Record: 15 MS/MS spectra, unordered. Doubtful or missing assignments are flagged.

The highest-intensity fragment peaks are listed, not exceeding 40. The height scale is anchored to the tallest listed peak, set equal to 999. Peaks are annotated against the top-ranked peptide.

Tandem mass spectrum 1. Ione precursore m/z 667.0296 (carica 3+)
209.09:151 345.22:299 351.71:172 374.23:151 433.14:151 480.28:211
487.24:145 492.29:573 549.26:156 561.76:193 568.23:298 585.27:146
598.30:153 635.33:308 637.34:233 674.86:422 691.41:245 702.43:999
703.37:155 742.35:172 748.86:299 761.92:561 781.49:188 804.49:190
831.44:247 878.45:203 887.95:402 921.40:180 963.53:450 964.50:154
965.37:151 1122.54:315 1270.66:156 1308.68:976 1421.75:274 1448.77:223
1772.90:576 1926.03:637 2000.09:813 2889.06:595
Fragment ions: nothing assigned
Assignment: unassigned

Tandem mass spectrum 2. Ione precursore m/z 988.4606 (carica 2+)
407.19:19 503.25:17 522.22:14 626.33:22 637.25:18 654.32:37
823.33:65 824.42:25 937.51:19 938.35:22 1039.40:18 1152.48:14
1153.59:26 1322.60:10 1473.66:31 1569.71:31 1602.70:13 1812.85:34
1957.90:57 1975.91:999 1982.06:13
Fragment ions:
ion	m/z
y(14)	1602.70
Assignment: LFLAGYDPTPTMRDVNK with a potassium ion in place of a proton (+37.956 Da); the site is not settled
Conf.: 0.40

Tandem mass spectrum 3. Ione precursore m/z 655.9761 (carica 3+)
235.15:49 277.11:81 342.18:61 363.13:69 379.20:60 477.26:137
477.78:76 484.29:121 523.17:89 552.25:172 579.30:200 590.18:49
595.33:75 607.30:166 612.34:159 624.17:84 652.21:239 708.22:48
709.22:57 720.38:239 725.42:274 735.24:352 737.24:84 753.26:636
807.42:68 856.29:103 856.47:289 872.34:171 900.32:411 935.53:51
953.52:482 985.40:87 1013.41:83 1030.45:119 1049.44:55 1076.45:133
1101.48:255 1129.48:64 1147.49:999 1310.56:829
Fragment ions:
ion	m/z
y(4)	484.29
y(5)	612.34
y(6)	725.42
y(7)	856.47
y(8)	953.52
y(8)++	477.26
b(4)	523.17
b(5)	652.21
b(6)	753.26
b(7)	900.32
b(8)	1013.41
b(6)-H2O	735.24
a(8)	985.40
internal LPM	342.18
internal PMLQH	607.30
internal PMLQHI	720.38
Assignment: M(+15.99)MD(-18.01)FETFLPMLQHISK
Conf.: 0.45
Runners-up: M(+15.99)MDFE(-18.01)TFLPMLQHISK - 0.15; M(+15.99)MDFET(-18.01)FLPMLQHISK - 0.15; MM(+15.99)D(-18.01)FETFLPMLQHISK - 0.15
Protein's organism: Mus musculus

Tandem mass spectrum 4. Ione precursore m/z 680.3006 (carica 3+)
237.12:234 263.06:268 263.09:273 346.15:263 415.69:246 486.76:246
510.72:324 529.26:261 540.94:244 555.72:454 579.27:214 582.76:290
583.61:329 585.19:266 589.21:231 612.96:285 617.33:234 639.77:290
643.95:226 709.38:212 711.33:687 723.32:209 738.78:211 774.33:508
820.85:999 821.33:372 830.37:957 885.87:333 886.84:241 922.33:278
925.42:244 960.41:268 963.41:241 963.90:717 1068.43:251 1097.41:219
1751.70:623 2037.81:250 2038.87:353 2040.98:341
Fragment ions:
ion	m/z
y(7)	830.37
y(7)++	415.69
y(14)++	820.85
y(17)++	963.41
b(10)++	555.72
b(17)++	960.41
y(15)-H2O	1751.70
b(12)-H2O++	639.77
precursor	2038.87
Assignment: LGVEPSHDDC(+57.02)VSVQHVC(+57.02)T
Conf.: 0.80

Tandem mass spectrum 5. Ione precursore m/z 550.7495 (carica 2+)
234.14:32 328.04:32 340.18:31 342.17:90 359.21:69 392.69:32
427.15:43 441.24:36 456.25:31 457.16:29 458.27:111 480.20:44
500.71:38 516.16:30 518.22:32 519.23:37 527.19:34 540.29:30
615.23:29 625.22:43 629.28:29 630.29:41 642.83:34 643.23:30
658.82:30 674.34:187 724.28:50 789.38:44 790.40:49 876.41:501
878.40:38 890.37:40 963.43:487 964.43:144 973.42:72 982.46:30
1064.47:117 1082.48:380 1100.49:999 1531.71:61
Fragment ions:
ion	m/z
y(3)	359.21
y(4)	458.27
y(6)	674.34
y(7)	789.38
y(8)	876.41
y(9)	963.43
b(4)	427.15
b(6)	643.23
y(3)-NH3	342.17
y(4)-NH3	441.24
b(6)-H2O	625.22
b(7)-H2O	724.28
a(6)	615.23
precursor	1100.49
Assignment: HSSDSEVPSR
Conf.: 0.99
Modifications: none
Formula: C43H69N15O19
Mass error: -4.5 ppm
Protein's organism: Mus musculus

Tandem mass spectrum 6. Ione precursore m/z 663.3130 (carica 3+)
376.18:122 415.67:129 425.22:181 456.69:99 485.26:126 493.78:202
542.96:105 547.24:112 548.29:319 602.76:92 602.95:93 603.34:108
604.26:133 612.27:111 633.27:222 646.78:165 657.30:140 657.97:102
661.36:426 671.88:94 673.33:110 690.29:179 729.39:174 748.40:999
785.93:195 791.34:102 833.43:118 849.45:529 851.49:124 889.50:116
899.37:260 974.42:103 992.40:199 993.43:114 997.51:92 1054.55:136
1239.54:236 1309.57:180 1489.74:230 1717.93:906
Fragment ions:
ion	m/z
y(4)	548.29
y(5)	661.36
y(6)	748.40
y(7)	849.45
y(7)++	425.22
b(6)	633.27
b(7)	690.29
b(8)	791.34
b(11)	992.40
b(11)-H2O	974.42
b(14)-H2O	1309.57
precursor-H2O+++	657.30
Assignment: FHSFGGGTGSGFTSLLMER
Conf.: 0.90
Modifications: none
Formula: C88H130N24O27S
Mass error: -4.3 ppm

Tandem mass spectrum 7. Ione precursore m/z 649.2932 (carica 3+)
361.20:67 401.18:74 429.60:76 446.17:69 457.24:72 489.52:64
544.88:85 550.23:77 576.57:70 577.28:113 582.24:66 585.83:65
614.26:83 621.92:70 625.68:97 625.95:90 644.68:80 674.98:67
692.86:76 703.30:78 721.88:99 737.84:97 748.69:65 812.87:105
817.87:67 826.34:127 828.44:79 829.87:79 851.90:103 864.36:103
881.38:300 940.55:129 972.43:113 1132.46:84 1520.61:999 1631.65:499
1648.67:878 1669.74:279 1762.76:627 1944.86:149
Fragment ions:
ion	m/z
y(4)	577.28
y(7)	972.43
y(8)	1132.46
y(10)++	703.30
y(11)	1520.61
y(12)	1648.67
y(13)++	881.38
y(12)-NH3	1631.65
Assignment: ALLQDSWC(+57.02)HEENC(+57.02)KR
Conf.: 0.99
Modifications: carbamidomethylation on C8 and carbamidomethylation on C13
Formula: C80H124N26O27S2
Mass error: +0.4 ppm
Protein's organism: Mus musculus

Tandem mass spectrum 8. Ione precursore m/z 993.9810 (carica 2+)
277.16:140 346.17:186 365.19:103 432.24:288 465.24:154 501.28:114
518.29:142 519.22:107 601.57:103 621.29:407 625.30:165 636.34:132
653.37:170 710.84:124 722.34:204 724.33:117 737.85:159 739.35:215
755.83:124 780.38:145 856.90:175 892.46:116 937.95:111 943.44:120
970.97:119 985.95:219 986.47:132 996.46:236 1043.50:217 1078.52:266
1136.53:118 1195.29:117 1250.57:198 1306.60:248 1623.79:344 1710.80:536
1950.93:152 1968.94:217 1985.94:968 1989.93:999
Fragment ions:
ion	m/z
y(6)	621.29
y(7)	722.34
y(9)	892.46
y(11)	1078.52
y(13)++	625.30
y(14)	1306.60
y(17)	1623.79
y(18)	1710.80
b(2)	277.16
b(3)-H2O	346.17
Assignment: IYSFGLGGNGQ(+0.98)LGTGSTSNR
Conf.: 0.75
Runners-up: IYSFGLGGN(+0.98)GQLGTGSTSNR - 0.10
Protein's organism: Mus musculus

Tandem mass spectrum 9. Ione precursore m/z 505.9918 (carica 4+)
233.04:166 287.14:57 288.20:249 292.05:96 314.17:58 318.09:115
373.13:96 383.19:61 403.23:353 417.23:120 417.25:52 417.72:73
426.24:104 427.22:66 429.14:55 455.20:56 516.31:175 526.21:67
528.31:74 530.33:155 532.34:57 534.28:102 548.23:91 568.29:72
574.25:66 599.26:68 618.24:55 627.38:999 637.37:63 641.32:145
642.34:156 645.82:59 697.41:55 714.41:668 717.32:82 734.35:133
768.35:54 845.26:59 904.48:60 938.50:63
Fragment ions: nothing assigned
Assignment: not identified

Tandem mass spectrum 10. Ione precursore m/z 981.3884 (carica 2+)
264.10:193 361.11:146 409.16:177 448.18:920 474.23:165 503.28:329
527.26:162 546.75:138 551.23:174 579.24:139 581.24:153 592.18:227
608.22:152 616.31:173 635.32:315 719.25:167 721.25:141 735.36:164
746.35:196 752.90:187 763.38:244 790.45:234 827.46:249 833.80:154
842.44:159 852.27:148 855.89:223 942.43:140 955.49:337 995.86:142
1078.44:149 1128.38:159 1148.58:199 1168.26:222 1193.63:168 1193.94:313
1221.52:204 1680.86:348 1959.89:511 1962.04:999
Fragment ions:
ion	m/z
y(2)	264.10
y(4)	448.18
y(5)	608.22
b(5)	635.32
b(6)	763.38
b(6)-NH3	746.35
Assignment: LQFM(+15.99)VQGC(+57.02)ENMC(+57.02)PSMN
Conf.: 0.90
Modifications: oxidation on M4, carbamidomethylation on C8 and carbamidomethylation on C12
Formula: C78H124N22O27S5
Mass error: +0.6 ppm
Protein's organism: Mus musculus

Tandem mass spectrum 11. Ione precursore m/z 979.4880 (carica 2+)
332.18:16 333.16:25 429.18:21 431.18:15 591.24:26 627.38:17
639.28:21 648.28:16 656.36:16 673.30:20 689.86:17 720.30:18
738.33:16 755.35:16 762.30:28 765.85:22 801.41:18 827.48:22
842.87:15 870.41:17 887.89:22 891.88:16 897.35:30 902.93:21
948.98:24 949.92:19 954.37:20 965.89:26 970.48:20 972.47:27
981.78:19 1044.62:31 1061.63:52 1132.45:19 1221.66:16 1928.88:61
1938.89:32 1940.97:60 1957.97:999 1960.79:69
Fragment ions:
ion	m/z
y(10)	1061.63
y(11)	1221.66
b(7)	897.35
b(4)-NH3	429.18
b(6)-NH3	720.30
precursor-H2O++	970.48
precursor	1957.97
Assignment: (+26.02)-QGFSYQC(+57.02)PHGQVVVAVR
Conf.: 0.30

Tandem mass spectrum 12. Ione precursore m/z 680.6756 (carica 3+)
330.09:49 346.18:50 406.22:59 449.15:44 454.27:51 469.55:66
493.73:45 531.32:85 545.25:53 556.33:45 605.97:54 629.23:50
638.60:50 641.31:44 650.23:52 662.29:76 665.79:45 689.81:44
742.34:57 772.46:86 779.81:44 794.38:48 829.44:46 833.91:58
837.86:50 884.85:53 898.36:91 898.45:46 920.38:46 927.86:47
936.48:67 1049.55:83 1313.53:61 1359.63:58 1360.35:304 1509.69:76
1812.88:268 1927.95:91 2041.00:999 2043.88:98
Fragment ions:
ion	m/z
y(5)	531.32
y(7)	772.46
y(14)++	794.38
y(16)	1812.88
b(13)	1509.69
Assignment: LNPQTGLIDYDQLALTAR, carrying a potassium ion in place of a proton (+37.956 Da) at an undetermined site
Conf.: 0.30

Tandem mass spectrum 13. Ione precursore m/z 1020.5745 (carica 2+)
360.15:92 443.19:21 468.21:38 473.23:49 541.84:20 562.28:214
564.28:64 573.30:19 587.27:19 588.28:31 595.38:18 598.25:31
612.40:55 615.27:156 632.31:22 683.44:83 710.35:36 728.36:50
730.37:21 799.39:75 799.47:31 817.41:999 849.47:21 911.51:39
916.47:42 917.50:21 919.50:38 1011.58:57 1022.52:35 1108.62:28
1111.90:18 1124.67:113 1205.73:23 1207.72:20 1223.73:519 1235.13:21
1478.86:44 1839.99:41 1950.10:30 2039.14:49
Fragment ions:
ion	m/z
y(5)	562.28
y(8)	817.41
y(9)	916.47
b(6)	612.40
b(7)	683.44
b(10)	1011.58
b(11)	1124.67
b(12)	1223.73
b(15)	1478.86
b(18)++	919.50
y(8)-H2O	799.39
b(6)-NH3	595.38
b(12)-H2O	1205.73
internal PDF	360.15
internal PGTPD	468.21
internal PGTPDF	615.27
Assignment: KGTVLLADNVIVPGTPDFLA
Conf.: 0.90
Modifications: none
Formula: C94H154N22O28
Mass error: +2.0 ppm
Protein's organism: Mus musculus

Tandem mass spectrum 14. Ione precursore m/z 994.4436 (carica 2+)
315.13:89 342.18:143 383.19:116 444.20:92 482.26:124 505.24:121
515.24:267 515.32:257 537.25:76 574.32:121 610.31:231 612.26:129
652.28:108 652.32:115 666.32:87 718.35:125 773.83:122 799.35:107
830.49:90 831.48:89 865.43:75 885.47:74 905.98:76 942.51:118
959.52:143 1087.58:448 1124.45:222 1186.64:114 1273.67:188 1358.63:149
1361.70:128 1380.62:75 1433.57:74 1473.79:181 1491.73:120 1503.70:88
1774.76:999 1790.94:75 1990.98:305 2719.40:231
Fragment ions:
ion	m/z
y(5)	574.32
y(12)	1433.57
y(13)++	773.83
y(15)	1774.76
b(6)	718.35
b(7)	865.43
internal PML	342.18
internal PMLY	505.24
internal PMLYFM(+15.99)	799.35
Assignment: NVPMLYFM(+15.99)GDDDGQLEK
Conf.: 0.80

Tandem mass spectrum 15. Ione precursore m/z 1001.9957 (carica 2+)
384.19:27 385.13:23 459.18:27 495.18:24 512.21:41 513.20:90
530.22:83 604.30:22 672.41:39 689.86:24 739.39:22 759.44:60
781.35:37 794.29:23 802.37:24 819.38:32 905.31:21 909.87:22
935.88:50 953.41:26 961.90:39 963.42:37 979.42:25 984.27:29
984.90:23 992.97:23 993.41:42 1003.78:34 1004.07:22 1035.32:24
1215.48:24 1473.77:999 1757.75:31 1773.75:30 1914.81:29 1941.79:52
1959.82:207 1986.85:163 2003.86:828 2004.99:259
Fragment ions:
ion	m/z
y(6)	672.41
y(7)	759.44
y(14)	1473.77
b(5)	459.18
b(6)	530.22
b(9)	781.35
b(4)-NH3	385.13
b(6)-H2O	512.21
b(6)-NH3	513.20
Assignment: NTN(+0.98)AGAPPGTAYQSPLSLSR
Conf.: 0.75
Runners-up: N(+0.98)TNAGAPPGTAYQSPLSLSR - 0.10
Protein's organism: Mus musculus

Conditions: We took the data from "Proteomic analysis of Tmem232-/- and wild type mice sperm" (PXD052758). Species sampled: Mus musculus. Proteins were subjected to digestion with trypsin. Source instrument: timsTOF Pro. The peak lists were processed by MaxQuant, which moves fragments of known charge to their 1+ m/z.